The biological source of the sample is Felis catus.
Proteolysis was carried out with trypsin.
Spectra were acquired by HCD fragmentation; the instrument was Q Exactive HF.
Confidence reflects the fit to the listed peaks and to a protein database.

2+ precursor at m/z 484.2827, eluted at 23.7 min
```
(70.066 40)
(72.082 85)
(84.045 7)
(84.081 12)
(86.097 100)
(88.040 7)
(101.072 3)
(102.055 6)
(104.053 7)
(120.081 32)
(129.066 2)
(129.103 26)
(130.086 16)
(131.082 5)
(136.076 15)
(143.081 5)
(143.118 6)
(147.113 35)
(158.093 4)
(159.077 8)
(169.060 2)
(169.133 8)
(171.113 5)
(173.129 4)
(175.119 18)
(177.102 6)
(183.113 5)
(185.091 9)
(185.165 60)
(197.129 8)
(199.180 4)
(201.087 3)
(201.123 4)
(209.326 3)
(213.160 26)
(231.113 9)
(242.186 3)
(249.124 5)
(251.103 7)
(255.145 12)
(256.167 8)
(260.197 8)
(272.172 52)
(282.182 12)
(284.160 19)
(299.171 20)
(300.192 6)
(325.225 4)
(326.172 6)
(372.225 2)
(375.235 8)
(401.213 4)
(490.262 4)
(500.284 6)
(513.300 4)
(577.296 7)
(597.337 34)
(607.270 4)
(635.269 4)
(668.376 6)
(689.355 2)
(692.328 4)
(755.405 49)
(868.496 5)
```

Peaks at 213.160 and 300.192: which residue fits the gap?
The peaks are 87.032 apart, matching serine (S) with residue mass 87.032.

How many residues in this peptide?
Residue count: 9.

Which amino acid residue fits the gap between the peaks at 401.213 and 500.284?
Gap: 99.071 | Match: valine (V) | Residue mass: 99.068

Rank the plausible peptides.
VLSAPVEPR
Assignment confidence: confident
Close rivals: none found

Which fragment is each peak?
- 86.10: immonium L/I
- 72.08: immonium V
- 185.17: a2
- 272.17: y2
- 755.41: y7
- 70.07: immonium P
- 597.34: y5
- 213.16: b2
- 299.17: y5 2+
- 175.12: y1
- 255.15: y2-NH3
- 282.18: b3-H2O
- 197.13: internal PV
- 159.08: internal SA
- 169.13: internal PV-CO
- 84.05: immonium E-H2O
- 300.19: b3
- 668.38: y6
- 326.17: internal PVE
- 500.28: y4
- 102.06: immonium E
- 131.08: internal SA-CO
- 868.50: y8
- 183.11: internal LS-H2O
- 201.12: internal LS
- 401.21: y3
- 173.13: internal LS-CO
- 158.09: y1-NH3

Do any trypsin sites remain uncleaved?
No missed sites.

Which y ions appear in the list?
y1, y2, y3, y4, y5, y6, y7 and y8.